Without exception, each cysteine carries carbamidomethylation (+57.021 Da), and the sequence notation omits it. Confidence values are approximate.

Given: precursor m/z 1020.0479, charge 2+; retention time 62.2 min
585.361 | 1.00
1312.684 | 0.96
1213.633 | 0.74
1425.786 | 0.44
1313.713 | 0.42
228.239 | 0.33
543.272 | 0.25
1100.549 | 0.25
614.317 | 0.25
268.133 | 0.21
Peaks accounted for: 585.361: y5 | 1100.549: y10 | 1213.633: y11 +L | 1425.786: y13 +LV | 614.317: b7
Call: ALGSADVLVLDGDVEPEVLK
Confidence in the match: 90%
Other possibilities: none found
Modified residues: none; Error: -1.1 ppm; Bonds covered: 4 of 19; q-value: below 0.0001; From protein: precorrin-2 dehydrogenase (CCNA_00024, A0A0H3C2J6); Position in protein: 218-237; Species: Caulobacter vibrioides; Neutral mass: 2038.081 Da; Residues whose order the peaks leave open: A1-V7, L8-V9, D11-E15, P16-K20

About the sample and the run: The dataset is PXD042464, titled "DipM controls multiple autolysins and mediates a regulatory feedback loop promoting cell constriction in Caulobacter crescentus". In terms of species, the sample is from Caulobacter vibrioides. Conditions of this sample: strain: NA1000 derivative; material: cells; extract: anti-FLAG co-immunoprecipitation after formaldehyde crosslinking. Digestion of the proteins employed trypsin. Precursors were fragmented using HCD; instrument: Q Exactive Plus.